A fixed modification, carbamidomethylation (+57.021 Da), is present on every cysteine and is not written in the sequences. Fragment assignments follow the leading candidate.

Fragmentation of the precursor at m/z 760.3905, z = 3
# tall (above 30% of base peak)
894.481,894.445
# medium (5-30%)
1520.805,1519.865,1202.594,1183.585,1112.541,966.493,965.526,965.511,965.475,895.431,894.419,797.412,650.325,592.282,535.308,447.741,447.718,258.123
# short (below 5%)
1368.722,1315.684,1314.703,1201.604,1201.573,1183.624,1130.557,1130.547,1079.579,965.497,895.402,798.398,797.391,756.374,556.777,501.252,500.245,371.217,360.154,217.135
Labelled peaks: 258.123 (b2), 360.154 (PFD internal), 447.718 (y7++), 500.245 (b4), 535.308 (y4), 650.325 (y5), 797.391 (y6), 894.445 (y7), 965.475 (y8), 1112.541 (b11-H2O), 1130.547 (b11), 1183.585 (b12-H2O), 1201.573 (b12)
Assignment: WALELSNTGGTALAPFDFNVR
Confidence in the match: very likely
Molecular formula: C104H155N27O31
Calculated mass: 2278.1382 Da
Intensity explained: 49%
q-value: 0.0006
Precursor neutral mass: 2278.150 Da
Residues the ladder does not order: W1-A2, L3-E4, L5-T11, F18-R21

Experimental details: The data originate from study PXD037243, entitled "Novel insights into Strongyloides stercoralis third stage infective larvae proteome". Sample: Strongyloides stercoralis. The digesting enzyme was trypsin. The instrument used was TripleTOF 5600.